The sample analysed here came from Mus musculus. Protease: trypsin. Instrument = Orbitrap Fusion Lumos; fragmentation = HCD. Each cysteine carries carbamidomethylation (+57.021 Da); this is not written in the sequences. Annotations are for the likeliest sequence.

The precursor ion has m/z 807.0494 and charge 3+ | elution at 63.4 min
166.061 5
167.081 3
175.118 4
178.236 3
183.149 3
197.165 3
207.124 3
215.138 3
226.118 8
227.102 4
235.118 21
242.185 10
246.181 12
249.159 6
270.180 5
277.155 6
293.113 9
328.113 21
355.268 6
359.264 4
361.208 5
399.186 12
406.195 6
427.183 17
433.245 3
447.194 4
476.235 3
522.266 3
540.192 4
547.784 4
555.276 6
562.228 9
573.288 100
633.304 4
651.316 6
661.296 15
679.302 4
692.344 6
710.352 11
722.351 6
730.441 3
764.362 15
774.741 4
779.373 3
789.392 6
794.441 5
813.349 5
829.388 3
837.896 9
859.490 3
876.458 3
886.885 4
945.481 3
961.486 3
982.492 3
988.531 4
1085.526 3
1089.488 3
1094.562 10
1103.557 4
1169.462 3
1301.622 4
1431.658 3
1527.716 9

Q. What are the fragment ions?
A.
ion	m/z
y2	246.181
y3	359.264
y6	730.441
y7	859.490
y8	988.531
y9	1103.557
y13^2	813.349
y14^2	886.885
y17^2	1089.488
b2	242.185
b3	355.268
b6	794.441
y9-18	1085.526
y11-98	1301.622
y11-98^2	651.316
y13-98	1527.716
y13-98^2	764.362
y14-98^2	837.896
internal-IYE	406.195

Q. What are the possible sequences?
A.
#1 IKIYEFPET(ph)DDEEENKLVK - confident, 99%

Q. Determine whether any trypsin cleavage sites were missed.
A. Yes, 2; the enzyme did not cut after K2 and K16.

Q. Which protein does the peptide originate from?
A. Septin-7 (Septin7, O55131), residues 219 to 237.